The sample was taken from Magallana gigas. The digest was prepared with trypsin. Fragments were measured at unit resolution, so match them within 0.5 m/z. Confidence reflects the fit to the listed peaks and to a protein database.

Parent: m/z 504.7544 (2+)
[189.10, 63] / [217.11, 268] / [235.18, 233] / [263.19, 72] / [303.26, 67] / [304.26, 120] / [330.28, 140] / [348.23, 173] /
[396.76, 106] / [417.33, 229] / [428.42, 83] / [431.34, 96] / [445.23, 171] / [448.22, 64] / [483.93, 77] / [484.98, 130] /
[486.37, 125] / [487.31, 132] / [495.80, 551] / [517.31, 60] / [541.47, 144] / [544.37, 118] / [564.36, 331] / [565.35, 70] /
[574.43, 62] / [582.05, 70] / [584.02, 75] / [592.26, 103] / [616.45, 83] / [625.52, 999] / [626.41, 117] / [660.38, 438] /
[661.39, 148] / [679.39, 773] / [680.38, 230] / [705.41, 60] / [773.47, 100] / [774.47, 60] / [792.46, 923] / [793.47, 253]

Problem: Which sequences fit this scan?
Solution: TDIDFLER (prob. 99%)

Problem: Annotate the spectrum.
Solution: 189.10 is a2, 217.11 is b2, 304.26 is y2, 330.28 is b3, 396.76 is y6 2+, 417.33 is y3, 445.23 is b4, 495.80 is parent-H2O 2+, 564.36 is y4, 565.35 is y4 M+1, 574.43 is b5-H2O, 592.26 is b5, 679.39 is y5, 680.38 is y5 M+1, 705.41 is b6, 792.46 is y6, 793.47 is y6 M+1

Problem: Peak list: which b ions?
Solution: b2, b3, b4, b5 and b6.

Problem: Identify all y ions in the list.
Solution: y2, y3, y4, y5 and y6.

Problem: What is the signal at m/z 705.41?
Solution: The ion at m/z 705.41 is b6, corresponding to the first 6 residues (TDIDFL), charge 1+.